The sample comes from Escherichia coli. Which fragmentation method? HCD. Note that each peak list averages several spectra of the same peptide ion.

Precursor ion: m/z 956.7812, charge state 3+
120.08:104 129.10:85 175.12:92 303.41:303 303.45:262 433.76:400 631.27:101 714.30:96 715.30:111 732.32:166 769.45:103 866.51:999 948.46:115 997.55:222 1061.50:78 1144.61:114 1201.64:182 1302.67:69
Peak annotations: y(1) (175.12) | y(7) (769.45) | y(8) (866.51) | y(8)(2+) (433.76) | y(9) (997.55) | y(10) (1144.61) | y(11) (1201.64) | y(12) (1302.67) | b(7) (631.27) | b(8) (732.32) | b(8)-H2O (714.30) | b(8)-NH3 (715.30) | F immonium (120.08)
Shortlist:
#1 QGGSSDVTPNGFSAM(ox)NTGFMPPLAAIER - high
Cleavages seen: 9 of 27 | Stretches of unproven order: Q1-V7, P9-N16, P22-E27